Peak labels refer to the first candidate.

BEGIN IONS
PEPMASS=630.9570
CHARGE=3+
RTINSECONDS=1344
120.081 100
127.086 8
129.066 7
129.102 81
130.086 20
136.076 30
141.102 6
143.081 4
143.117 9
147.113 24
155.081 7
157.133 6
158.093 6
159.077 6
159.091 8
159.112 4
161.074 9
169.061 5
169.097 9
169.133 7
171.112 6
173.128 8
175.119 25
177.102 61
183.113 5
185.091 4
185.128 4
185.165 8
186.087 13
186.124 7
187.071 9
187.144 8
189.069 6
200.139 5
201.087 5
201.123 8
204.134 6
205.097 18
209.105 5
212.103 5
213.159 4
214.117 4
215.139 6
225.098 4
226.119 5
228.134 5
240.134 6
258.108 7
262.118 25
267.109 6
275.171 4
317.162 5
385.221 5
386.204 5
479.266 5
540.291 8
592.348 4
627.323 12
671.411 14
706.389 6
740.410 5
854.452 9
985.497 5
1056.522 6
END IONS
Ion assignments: 120.08 (immonium F), 129.07 (internal-AG), 129.10 (y_1-H2O), 130.09 (y_1-NH3), 147.11 (y_1), 158.09 (internal-GQ-CO), 159.08 (internal-GE-CO), 161.07 (internal-GM-CO), 169.06 (internal-GE-H2O), 173.13 (internal-IS-CO), 177.10 (a_2), 183.11 (internal-IS-H2O), 186.09 (internal-GQ), 187.07 (internal-GE), 189.07 (internal-GM), 200.14 (internal-NI-CO), 201.09 (internal-EA), 201.12 (internal-IS), 205.10 (b_2), 225.10 (internal-SH), 228.13 (internal-NI), 258.11 (internal-AGE), 262.12 (b_3), 275.17 (y_2), 385.22 (y_3-H2O), 386.20 (y_3-NH3), 540.29 (y_4), 627.32 (y_5), 740.41 (y_6), 854.45 (y_7), 985.50 (y_8), 1056.52 (y_9)
Assignment: GFGMGQAGEAMNISHQQK
Assignment confidence: 99%
Formula: C78H123N25O26S2
Error: -1.1 ppm
Matched intensity: 67%
Cleavages seen: 10 of 17
Neutral mass: 1889.849 Da
Order taken from the database: G1-F2, M4-E9, H15-Q16

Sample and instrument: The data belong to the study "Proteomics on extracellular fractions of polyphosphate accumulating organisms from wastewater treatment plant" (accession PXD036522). Experimental condition: organism: polyphosphate accumulating organism enrichment (Ca. Accumulibacter, Dechloromonas); material: extracellular polymeric substances of enrichment biomass; treatment: 13C-acetate labelling; medium: mineral medium with acetate and yeast extract; setting: anaerobic-aerobic sequencing batch reactor, end of aerobic phase; extract: alkaline EPS extraction (0.1 M NaOH, 80 °C). Proteins were cut into peptides with trypsin. The instrument was Q Exactive, and the fragmentation method was HCD.